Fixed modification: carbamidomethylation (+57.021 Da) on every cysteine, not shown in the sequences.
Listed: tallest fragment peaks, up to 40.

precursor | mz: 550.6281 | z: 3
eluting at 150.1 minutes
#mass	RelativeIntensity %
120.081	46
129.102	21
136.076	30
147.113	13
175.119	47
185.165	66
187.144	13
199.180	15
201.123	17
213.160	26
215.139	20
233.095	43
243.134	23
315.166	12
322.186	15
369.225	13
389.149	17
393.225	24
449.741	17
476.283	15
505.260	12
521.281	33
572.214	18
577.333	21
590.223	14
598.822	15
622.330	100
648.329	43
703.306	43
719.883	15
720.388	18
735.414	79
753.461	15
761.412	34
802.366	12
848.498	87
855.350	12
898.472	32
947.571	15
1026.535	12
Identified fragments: y(1) (175.119), y(2) (322.186), y(3) (393.225), y(4) (521.281), y(5) (622.330), y(6) (735.414), y(7) (848.498), y(8) (947.571), b(3) (389.149), b(5) (590.223), b(6) (703.306), b(5)-H2O (572.214), internal IV-CO (185.165), internal LT-CO (187.144), internal IV (213.160), internal LT (215.139), internal SNI (315.166), Imm-F (120.081)
Possible sequences:
1) CVQ(deam)SNIVLLTQAFR (moderate, 80%)
2) CVQSN(deam)IVLLTQAFR (very low, 15%)
The doubt is over which residue is modified.
Source protein: Glutaminase kidney isoform, mitochondrial (Gls, D3Z7P3)
Protein positions: 208-221

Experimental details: Source species: Mus musculus. Recorded for this sample: genotype: wild type. Cleaved with trypsin. Tandem mass spectra were obtained on Q Exactive Plus by means of HCD fragmentation.